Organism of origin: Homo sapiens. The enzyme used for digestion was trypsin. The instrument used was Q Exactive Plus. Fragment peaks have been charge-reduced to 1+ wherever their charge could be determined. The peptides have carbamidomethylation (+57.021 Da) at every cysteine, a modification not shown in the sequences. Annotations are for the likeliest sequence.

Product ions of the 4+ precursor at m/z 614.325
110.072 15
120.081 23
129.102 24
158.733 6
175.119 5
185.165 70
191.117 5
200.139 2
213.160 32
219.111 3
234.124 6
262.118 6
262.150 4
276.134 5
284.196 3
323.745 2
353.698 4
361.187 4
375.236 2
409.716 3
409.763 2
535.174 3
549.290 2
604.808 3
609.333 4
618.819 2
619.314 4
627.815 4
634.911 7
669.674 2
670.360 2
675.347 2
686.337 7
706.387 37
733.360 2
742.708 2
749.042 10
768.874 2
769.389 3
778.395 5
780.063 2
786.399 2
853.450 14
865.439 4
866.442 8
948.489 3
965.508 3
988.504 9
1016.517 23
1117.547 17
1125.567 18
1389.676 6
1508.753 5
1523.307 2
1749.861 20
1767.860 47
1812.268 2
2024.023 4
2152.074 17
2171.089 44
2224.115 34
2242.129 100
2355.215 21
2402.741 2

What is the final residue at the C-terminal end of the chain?
R, that is, arginine.

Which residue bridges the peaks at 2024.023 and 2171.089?
A gap of 147.066 fits phenylalanine (F), residue mass 147.068.

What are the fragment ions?
175.119 -> y1; 262.150 -> y2; 375.236 -> y3; 609.333 -> y5; 706.387 -> y6; 353.698 -> y6++; 853.450 -> y7; 1016.517 -> y8; 627.815 -> y10++; 778.395 -> y13++; 1767.860 -> y15; 948.489 -> y16++; 2024.023 -> y18; 675.347 -> y18+++; 2171.089 -> y19; 2242.129 -> y20; 2355.215 -> y21; 213.160 -> b2; 284.196 -> b3; 618.819 -> y10-H2O++; 769.389 -> y13-H2O++; 1749.861 -> y15-H2O; 2224.115 -> y20-H2O; 866.442 -> b16-NH3++; 185.165 -> a2; 191.117 -> internal AF-CO; 200.139 -> internal AK; 219.111 -> internal AF; 276.134 -> internal AFG; 110.072 -> immonium H; 120.081 -> immonium F

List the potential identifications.
VLAFGAKPDSTLHTYFPSFLSR (firm, 99%)

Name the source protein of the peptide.
Transmembrane protein 214 (TMEM214, Q6NUQ4), residues 351 to 372.

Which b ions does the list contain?
b2 and b3.

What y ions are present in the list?
y1, y2, y3, y5, y6, y7, y8, y10, y13, y15, y16, y18, y19, y20 and y21.

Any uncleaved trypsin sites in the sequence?
No.